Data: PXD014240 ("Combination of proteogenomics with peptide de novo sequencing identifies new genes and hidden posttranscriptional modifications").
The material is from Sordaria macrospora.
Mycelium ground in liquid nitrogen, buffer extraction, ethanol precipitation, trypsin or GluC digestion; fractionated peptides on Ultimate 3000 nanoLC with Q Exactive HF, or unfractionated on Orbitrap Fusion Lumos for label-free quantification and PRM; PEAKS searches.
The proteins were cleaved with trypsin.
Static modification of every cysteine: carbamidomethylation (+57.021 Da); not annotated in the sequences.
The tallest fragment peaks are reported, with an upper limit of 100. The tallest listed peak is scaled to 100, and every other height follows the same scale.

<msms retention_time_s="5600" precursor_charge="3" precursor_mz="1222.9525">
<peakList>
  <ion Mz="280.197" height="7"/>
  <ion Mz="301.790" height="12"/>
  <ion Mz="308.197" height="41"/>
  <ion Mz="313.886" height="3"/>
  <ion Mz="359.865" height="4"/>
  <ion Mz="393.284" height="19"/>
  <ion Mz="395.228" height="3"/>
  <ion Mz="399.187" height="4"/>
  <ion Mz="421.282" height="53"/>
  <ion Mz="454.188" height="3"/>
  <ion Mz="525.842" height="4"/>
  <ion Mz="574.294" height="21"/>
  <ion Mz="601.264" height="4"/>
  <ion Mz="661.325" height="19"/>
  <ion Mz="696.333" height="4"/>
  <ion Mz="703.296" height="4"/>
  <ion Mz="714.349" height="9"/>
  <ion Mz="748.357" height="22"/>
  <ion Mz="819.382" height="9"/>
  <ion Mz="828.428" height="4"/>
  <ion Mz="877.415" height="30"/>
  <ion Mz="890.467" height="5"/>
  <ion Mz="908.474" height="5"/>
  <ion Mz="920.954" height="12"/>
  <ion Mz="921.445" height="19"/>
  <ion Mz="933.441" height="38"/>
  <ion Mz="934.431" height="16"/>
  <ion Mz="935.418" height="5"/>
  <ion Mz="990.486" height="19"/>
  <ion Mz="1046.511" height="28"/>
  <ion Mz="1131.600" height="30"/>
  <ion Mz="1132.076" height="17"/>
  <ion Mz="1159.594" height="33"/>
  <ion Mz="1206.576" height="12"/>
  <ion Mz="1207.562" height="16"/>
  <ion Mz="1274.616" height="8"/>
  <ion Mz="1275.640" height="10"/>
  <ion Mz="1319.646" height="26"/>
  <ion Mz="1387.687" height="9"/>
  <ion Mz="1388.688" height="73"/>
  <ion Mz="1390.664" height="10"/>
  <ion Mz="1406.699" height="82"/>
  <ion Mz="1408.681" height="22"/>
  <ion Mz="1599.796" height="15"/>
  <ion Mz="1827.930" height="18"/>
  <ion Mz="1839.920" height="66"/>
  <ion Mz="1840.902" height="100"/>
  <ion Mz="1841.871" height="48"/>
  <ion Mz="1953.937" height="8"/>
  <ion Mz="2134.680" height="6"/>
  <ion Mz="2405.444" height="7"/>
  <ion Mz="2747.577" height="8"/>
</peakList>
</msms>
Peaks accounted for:
mz,ion
308.20,internal-PPI
395.23,internal-LSPP
421.28,internal-PPII
454.19,internal-PSGPD
574.29,y5
601.26,b5
661.33,y6
696.33,b6-H2O
714.35,b6
748.36,y7
819.38,y8
877.42,b7
920.95,y18 2+
933.44,y9
990.49,b8
1046.51,y10
1132.08,b21-NH3 2+
1159.59,y11
1206.58,b10
1274.62,y12
1319.65,b11
1388.69,b12-H2O
1406.70,b12
1599.80,y15
1840.90,y18
Candidate: YAQHTLYLTDLSPPIIPSGPDLDLINASSPTSNR
Conf.: fairly confident
Other contenders: none in contention
Modified residues: none
Formula: C163H256N42O54
Monoisotopic mass: 3665.8577 Da
Precursor mass error: -6.0 ppm
Matched intensity: 65%
Bonds covered: 17 of 33
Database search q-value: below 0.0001
Protein's organism: Sordaria macrospora